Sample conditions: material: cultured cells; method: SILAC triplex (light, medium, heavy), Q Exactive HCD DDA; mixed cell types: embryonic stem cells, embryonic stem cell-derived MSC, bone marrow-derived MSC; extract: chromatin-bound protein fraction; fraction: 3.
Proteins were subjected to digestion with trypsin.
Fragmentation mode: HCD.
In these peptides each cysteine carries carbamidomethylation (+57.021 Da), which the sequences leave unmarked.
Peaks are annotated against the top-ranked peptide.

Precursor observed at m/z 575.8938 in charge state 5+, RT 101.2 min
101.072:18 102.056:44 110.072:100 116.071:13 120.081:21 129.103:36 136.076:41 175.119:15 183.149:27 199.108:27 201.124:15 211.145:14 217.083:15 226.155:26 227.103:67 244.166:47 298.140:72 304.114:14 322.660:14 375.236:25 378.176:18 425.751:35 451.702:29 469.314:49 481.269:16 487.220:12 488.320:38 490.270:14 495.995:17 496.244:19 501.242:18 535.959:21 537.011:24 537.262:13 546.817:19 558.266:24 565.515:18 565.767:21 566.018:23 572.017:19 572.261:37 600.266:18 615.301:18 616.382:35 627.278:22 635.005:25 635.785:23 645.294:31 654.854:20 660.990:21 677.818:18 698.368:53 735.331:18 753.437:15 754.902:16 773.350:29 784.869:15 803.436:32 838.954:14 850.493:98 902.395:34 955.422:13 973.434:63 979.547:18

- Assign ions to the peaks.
  imm(Q): 101.072
imm(E): 102.056
imm(H): 110.072
imm(F): 120.081
y(1)-H2O: 129.103
int(PL-CO): 183.149
int(PE-CO): 199.108
int(LS): 201.124
int(PL): 211.145
int(SE): 217.083
y(2)-H2O: 226.155
int(PE): 227.103
y(2): 244.166
int(EAP): 298.140
int(SSE): 304.114
b(7)-H2O++: 378.176
y(7)++: 425.751
b(8)++: 451.702
y(4): 469.314
y(8)-H2O++: 481.269
b(9)++: 487.220
y(8)++: 490.270
b(4): 501.242
y(14)+++: 535.959
y(9)++: 546.817
b(5): 558.266
b(11)++: 600.266
b(6)-H2O: 627.278
y(17)+++: 635.005
b(12)++: 635.785
b(6): 645.294
y(11)++: 654.854
y(12)++: 698.368
y(6): 753.437
y(13)++: 754.902
b(7): 773.350
y(14)++: 803.436
y(15)++: 838.954
y(7): 850.493
b(8): 902.395
b(9)-H2O: 955.422
b(9): 973.434
y(8): 979.547

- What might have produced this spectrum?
  TRQDGSQEAPEAPLSSELEPFHPKPK [0.99]

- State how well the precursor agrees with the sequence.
  Theoretical m/z 575.8902; mass error +6.2 ppm.